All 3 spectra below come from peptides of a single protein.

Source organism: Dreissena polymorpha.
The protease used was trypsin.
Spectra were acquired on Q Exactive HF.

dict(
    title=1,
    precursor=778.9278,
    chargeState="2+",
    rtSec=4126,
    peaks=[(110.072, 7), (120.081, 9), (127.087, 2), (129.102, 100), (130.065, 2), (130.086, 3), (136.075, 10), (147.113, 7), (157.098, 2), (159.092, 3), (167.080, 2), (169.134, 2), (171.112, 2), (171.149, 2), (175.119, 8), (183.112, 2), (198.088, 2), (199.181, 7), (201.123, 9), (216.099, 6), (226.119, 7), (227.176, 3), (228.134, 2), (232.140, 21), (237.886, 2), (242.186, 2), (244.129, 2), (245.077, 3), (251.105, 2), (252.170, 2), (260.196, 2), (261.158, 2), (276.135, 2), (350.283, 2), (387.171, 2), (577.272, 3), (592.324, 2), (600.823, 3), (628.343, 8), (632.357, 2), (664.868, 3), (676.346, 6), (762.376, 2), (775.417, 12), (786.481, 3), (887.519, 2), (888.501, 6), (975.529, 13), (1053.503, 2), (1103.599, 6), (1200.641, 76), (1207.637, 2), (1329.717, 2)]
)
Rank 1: DLKPQSIVVMVDGR 99%
Assignments:
y_1	175.12
int QS-H2O	198.09
a_2	201.12
int QS	216.10
int PQ	226.12
y_2	232.14
int LK	242.19
y_5	577.27
y_11++	600.82
y_12++	664.87
y_6	676.35
y_7	775.42
y_8	888.50
y_9	975.53
y_10	1103.60
y_11	1200.64

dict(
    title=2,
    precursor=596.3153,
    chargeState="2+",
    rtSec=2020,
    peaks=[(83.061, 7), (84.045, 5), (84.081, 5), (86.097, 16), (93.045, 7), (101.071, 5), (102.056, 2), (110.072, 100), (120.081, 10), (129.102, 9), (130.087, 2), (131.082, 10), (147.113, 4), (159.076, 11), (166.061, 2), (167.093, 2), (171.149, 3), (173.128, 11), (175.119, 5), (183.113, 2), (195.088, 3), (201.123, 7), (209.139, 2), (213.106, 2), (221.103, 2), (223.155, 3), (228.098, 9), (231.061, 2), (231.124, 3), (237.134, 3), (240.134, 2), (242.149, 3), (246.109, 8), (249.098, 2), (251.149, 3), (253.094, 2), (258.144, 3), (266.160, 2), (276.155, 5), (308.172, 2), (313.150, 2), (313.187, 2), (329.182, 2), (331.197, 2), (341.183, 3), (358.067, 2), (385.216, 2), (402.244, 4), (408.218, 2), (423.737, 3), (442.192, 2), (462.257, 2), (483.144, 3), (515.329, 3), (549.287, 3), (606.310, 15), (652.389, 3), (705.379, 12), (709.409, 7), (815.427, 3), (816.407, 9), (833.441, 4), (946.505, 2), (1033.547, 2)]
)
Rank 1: SASLQVGSSVEK 99%
Assignments:
imm E-H2O	84.05
imm K-NH3	84.08
imm L/I	86.10
imm Q	101.07
imm E	102.06
y_1-H2O	129.10
y_1-NH3	130.09
a_2	131.08
y_1	147.11
b_2	159.08
b_3-H2O	228.10
b_3	246.11
y_2-H2O	258.14
y_2	276.16
int SLQ	329.18
b_4-H2O	341.18
y_8-H2O++	408.22
y_4	462.26
y_5	549.29
y_6	606.31
y_7	705.38
y_8-H2O	815.43
y_8-NH3	816.41
y_8	833.44
y_10	1033.55

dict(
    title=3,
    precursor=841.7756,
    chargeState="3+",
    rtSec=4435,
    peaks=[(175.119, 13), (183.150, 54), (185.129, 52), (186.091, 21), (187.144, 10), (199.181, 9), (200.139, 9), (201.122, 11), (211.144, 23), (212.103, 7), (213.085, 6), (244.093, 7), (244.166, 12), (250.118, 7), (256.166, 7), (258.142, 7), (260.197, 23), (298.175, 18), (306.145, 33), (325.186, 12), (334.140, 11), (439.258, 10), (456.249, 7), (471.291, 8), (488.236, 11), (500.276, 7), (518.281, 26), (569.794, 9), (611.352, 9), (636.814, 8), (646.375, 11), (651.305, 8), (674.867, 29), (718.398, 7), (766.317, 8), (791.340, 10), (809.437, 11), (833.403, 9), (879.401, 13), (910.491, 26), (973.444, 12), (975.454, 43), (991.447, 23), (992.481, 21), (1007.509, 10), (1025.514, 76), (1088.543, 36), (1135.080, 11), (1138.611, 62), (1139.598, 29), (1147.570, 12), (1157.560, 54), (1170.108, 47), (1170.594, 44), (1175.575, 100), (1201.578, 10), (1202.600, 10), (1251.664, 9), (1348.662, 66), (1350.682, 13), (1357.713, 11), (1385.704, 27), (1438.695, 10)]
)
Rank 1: AIASSMREELSPIIDTYKEEIK 99%
Assignments:
int PI-CO	183.15
b_2	185.13
int LS	201.12
int PI	211.14
b_3	256.17
int KE	258.14
y_2	260.20
int LSP	298.18
b_4-H2O	325.19
int PIID	439.26
b_9++	488.24
y_4-H2O	500.28
y_4	518.28
y_9++	569.79
b_12++	636.81
y_5	646.38
y_11++	674.87
y_12++	718.40
y_6	809.44
y_7	910.49
b_9	975.45
y_8-H2O	1007.51
y_8	1025.51
b_10	1088.54
y_9	1138.61
a_11	1147.57
b_11-H2O	1157.56
y_20++	1170.11
b_11	1175.58
y_10	1251.66
a_13	1357.71
b_13	1385.70

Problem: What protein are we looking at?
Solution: VWFD domain-containing protein (DPMN_105036, A0A9D4H8U5).